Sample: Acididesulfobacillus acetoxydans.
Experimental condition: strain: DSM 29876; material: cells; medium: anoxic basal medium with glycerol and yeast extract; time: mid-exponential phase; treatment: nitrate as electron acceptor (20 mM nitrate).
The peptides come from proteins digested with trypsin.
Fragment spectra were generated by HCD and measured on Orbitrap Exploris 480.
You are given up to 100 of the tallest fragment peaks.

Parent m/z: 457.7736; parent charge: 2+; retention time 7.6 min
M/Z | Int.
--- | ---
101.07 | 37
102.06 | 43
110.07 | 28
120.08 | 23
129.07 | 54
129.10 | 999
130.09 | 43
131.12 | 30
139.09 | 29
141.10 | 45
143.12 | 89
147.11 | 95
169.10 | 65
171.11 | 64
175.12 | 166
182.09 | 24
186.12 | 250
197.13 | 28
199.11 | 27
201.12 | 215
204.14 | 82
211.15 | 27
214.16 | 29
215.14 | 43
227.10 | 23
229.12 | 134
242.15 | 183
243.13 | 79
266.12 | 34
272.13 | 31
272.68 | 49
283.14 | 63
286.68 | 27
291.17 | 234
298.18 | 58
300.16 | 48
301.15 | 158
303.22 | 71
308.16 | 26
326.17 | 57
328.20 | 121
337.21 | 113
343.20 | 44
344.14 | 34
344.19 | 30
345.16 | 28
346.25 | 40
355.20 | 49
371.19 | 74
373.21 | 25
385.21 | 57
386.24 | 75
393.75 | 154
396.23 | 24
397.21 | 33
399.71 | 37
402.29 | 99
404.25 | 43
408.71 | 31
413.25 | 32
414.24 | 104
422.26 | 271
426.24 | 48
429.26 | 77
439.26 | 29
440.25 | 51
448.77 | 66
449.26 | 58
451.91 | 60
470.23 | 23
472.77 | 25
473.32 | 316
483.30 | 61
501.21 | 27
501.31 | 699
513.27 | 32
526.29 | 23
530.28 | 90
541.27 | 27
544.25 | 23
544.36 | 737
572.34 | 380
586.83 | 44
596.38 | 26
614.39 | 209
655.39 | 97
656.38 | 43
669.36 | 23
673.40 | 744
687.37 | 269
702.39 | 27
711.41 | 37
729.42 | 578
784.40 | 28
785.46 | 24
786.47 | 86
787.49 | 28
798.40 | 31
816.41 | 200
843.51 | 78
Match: GKDLPLSGK (prob. 90%)
Theoretical neutral mass: 913.5233 Da; Order not fixed by the main ion series: none
Assigned peaks:
m/z 147.11: y1
m/z 204.14: y2
m/z 291.17: y3
m/z 404.25: y4
m/z 501.31: y5
m/z 614.39: y6
m/z 729.42: y7
m/z 429.26: y8^2
m/z 186.12: b2
m/z 301.15: b3
m/z 414.24: b4
m/z 711.41: b7
m/z 129.10: y1-H2O
m/z 130.09: y1-NH3
m/z 386.24: y4-H2O
m/z 483.30: y5-H2O
m/z 242.15: y5-H2O^2
m/z 596.38: y6-H2O
m/z 169.10: b2-NH3
m/z 283.14: b3-H2O
m/z 396.23: b4-H2O
m/z 397.21: b4-NH3
m/z 199.11: b4-NH3^2
m/z 448.77: precursor-H2O^2
m/z 449.26: precursor-NH3^2
m/z 298.18: int(PLS)
m/z 326.17: int(DLP)
m/z 355.20: int(PLSG)
m/z 439.26: int(DLPL)